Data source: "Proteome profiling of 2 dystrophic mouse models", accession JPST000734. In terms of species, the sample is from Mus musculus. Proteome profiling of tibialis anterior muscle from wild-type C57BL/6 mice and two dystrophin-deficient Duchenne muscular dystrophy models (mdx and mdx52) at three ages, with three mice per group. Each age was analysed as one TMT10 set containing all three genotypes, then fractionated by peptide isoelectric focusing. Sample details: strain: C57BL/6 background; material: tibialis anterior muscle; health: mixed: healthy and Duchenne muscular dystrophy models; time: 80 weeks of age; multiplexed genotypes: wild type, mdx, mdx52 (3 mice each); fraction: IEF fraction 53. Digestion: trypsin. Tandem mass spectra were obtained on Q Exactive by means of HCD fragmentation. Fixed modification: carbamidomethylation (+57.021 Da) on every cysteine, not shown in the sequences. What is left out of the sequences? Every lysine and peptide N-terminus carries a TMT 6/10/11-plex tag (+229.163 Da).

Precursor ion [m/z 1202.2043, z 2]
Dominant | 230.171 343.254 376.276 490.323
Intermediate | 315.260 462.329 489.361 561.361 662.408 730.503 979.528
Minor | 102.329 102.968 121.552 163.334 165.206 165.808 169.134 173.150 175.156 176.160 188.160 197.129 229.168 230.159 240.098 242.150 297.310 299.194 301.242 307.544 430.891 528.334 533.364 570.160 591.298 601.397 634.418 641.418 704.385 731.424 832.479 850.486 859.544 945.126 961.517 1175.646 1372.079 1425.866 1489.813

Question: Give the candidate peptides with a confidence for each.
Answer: IFATSTEPVLQQELQLK (99%)

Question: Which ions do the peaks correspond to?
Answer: {"169.134": "internal PV-CO", "197.129": "internal PV", "230.171": "intact tag", "242.150": "internal LQ", "315.260": "a1", "343.254": "b1", "376.276": "y1", "462.329": "a2", "489.361": "y2", "490.323": "b2", "533.364": "a3", "561.361": "b3", "662.408": "b4", "730.503": "y4", "731.424": "b5-H2O", "832.479": "b6-H2O", "850.486": "b6", "859.544": "y5", "961.517": "b7-H2O", "979.528": "b7", "1175.646": "b9"}

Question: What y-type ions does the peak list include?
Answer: y1, y2, y4 and y5.